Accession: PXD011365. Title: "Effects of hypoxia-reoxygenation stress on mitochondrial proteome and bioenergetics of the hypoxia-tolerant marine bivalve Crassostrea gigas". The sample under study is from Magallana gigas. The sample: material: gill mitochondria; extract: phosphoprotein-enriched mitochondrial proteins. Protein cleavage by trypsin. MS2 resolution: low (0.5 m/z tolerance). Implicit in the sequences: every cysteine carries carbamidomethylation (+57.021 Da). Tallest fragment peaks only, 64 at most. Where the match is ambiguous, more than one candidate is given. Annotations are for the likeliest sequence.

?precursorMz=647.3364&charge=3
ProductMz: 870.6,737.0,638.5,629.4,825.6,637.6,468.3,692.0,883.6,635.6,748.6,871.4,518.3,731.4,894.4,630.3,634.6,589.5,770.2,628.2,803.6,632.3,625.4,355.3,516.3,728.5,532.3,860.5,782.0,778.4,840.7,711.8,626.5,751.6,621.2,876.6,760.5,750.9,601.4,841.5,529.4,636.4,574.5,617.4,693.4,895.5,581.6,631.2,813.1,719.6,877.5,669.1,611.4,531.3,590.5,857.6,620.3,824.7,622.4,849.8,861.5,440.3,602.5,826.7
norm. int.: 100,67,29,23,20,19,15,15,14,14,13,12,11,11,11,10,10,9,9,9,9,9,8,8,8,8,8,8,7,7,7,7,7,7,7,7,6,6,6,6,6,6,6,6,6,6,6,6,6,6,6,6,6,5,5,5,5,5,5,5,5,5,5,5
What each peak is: 737.0 (y12++) | 468.3 (b4+) | 883.6 (b8+ or b15++) | 518.3 (y4+) | 731.4 (y6+) | 894.4 (y7+) | 355.3 (b3+) | 529.4 (y8++) | 617.4 (y5+) | 895.5 (y7+ M+1)
Leading candidate: LQIIPGNFYYNVDEVR, very high
Modified residues: none | Formula: C90H134N22O26 | Precursor mass error: +1.8 ppm | Share of listed intensity explained: 22% | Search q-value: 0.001 | Observed mass: 1938.987 Da | Residues the ladder does not order: L1-I3, P5-F8, D13-R16